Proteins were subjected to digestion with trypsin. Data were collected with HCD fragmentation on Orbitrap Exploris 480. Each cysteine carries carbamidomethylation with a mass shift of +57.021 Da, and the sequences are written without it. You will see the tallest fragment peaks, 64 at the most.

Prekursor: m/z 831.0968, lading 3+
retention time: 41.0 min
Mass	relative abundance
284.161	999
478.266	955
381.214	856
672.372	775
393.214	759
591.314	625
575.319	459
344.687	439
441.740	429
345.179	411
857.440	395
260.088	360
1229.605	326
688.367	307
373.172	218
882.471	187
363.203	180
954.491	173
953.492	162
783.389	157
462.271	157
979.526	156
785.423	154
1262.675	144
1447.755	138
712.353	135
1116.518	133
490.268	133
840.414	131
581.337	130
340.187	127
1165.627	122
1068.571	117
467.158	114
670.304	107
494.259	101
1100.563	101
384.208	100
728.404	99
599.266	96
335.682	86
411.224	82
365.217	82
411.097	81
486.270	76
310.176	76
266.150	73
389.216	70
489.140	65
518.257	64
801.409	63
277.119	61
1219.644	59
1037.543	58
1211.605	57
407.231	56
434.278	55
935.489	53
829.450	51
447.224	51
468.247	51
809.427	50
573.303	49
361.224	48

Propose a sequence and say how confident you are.
GSDIPELAGLFEPPPAVEPPPPPPA, probability 99%

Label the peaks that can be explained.
284.161 y3, 478.266 y5, 381.214 y4, 672.372 y7, 591.314 internal-PPPAVE, 575.319 y6, 345.179 a4, 260.088 b3, 1229.605 b12, 373.172 b4, 882.471 y9-H2O, 363.203 y4-H2O, 954.491 b10+i, 953.492 b10, 783.389 b8, 462.271 internal-PPPAV, 1262.675 y13, 712.353 b7, 840.414 b9, 340.187 internal-IPE, 1165.627 y12, 1068.571 y11, 494.259 internal-PPAVE, 1100.563 b11, 599.266 b6, 411.224 internal-PELA, 365.217 internal-PPAV, 486.270 internal-PPPPP, 266.150 y3-H2O, 389.216 internal-AGLF, 801.409 y8, 277.119 internal-FE, 1211.605 b12-H2O, 935.489 b10-H2O, 447.224 internal-GLFE, 468.247 internal-PELAG

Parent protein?
MJ0042 family finger-like domain protein (MXAN_5723, Q1D0G2), residues 158 to 182.